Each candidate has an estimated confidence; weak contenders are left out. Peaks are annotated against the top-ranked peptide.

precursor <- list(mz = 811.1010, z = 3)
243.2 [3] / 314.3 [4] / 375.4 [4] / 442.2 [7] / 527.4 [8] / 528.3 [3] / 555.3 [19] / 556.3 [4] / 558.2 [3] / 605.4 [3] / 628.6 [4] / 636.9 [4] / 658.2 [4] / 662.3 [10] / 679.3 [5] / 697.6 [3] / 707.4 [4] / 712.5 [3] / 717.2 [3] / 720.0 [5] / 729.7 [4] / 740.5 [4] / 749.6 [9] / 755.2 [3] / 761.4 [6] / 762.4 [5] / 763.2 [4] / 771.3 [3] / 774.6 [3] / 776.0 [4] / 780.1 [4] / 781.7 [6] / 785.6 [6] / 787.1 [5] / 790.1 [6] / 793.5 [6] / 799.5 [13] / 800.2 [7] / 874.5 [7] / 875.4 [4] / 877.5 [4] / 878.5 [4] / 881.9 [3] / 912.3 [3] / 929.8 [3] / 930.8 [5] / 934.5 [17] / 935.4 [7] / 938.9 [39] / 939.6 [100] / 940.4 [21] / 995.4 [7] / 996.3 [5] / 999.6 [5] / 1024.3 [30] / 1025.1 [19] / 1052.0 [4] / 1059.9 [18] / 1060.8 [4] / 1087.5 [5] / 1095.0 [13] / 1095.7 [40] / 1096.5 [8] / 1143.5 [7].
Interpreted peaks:
243.2	b2+
314.3	b3+
442.2	b5+
527.4	a6+
555.3	b6+
556.3	b6+ 13C
749.6	b14++
776.0	y13++
877.5	y7+
934.5	y8+
935.4	y8+ 13C
938.9	y16++
1024.3	y18++
1059.9	y19++
1095.0	y20++
Top hit: LEAAGIPTQFDKLLGDNEC(cam)LVK, 90%
Elemental formula: C107H175N27O35S
Calculated mass: 2430.2465 Da
Bonds covered: 8 of 21
Neutral mass: 2430.281 Da
Stretches of unproven order: L1-E2, P7-Q9, F10-L14, D16-K22

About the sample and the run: Conditions of this sample: organism: Azotobacter chroococcum; strain: NCIMB 8003; material: cells. Protease used: trypsin. Spectra were acquired by CID fragmentation; the instrument was Orbitrap Fusion. Fragment tolerance: 0.5 m/z.